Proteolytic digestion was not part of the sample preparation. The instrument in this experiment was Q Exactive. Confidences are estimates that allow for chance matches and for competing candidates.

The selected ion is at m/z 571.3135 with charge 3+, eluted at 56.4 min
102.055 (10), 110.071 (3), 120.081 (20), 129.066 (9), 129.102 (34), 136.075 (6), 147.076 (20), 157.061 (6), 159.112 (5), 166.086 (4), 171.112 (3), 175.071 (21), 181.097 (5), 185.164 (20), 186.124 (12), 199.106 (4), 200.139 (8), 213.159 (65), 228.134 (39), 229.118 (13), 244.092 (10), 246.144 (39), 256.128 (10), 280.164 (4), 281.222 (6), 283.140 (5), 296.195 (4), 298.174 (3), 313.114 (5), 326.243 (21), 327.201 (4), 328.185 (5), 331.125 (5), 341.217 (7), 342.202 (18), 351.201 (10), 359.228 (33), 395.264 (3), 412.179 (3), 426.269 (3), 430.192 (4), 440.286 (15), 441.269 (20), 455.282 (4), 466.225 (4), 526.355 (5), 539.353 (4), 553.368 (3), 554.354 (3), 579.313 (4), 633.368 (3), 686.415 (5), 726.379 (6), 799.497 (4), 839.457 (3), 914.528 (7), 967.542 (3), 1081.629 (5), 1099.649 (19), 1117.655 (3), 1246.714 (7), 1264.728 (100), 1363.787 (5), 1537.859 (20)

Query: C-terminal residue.
Residue: phenylalanine (F).

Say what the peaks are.
* 166.086 = y1
* 351.201 = y3
* 466.225 = y4
* 579.313 = y5
* 726.379 = y6
* 839.457 = y7
* 967.542 = y8
* 1264.728 = y11
* 1363.787 = y12
* 1537.859 = y14
* 175.071 = b2
* 1246.714 = b12
* 157.061 = b2-H2O
* 244.092 = b3-H2O
* 331.125 = b4-H2O
* 430.192 = b5-H2O
* 147.076 = a2
* 280.164 = int(VPT-H2O)
* 298.174 = int(VPT)
* 426.269 = int(PTVK)
* 539.353 = int(PTVKL)
* 120.081 = immonium F

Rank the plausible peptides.
#1 SSSSVPTVKLFIDGKF | 0.99

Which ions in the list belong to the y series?
y1, y3, y4, y5, y6, y7, y8, y11, y12 and y14.

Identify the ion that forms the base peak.
m/z 1264.728 = y11; the last 11 residues (PTVKLFIDGKF), charge 1+.